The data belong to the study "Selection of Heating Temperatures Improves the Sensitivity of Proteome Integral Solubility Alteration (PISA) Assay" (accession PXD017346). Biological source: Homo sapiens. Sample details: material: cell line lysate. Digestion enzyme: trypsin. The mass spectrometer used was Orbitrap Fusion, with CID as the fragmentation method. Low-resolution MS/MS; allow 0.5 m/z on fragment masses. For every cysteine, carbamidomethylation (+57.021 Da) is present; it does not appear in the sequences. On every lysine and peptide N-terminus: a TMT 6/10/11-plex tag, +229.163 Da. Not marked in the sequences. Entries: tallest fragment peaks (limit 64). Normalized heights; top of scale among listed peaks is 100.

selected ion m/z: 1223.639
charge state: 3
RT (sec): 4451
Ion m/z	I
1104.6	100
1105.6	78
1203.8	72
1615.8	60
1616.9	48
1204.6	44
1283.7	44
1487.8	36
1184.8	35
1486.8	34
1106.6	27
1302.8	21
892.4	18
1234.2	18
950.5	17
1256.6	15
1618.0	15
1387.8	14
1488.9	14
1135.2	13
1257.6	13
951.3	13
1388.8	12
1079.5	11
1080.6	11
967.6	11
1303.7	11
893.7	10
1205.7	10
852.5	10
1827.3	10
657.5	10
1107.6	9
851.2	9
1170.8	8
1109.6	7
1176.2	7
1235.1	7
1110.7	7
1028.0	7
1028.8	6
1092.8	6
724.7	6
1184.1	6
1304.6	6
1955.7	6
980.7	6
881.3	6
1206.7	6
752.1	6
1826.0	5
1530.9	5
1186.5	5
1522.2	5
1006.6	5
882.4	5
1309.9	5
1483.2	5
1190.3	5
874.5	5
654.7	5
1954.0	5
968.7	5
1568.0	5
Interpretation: ALQDPNVAAFMVEPIQGEAGVVVPDPGYLMGVR - 90%
Mods: only the fixed ones; Calculated monoisotopic mass: 3667.8945 Da; Cleavages seen: 13 of 32; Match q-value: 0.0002; Organism: Homo sapiens; Neutral mass: 3667.895 Da
Annotated peaks: [(657.5, "b4"), (874.5, "y8-18"), (892.4, "y8"), (950.5, "b7-17"), (967.6, "b7"), (1104.6, "y10"), (1105.6, "y10 13C"), (1109.6, "b9"), (1184.1, "b21(2+)"), (1186.5, "y11-17"), (1203.8, "y11"), (1204.6, "y11 13C"), (1256.6, "b10"), (1257.6, "b10 13C"), (1302.8, "y12"), (1303.7, "y12 13C"), (1387.8, "b11"), (1388.8, "b11 13C"), (1486.8, "b12"), (1487.8, "b12 13C"), (1615.8, "b13"), (1616.9, "b13 13C"), (1826.0, "b15"), (1954.0, "b16")]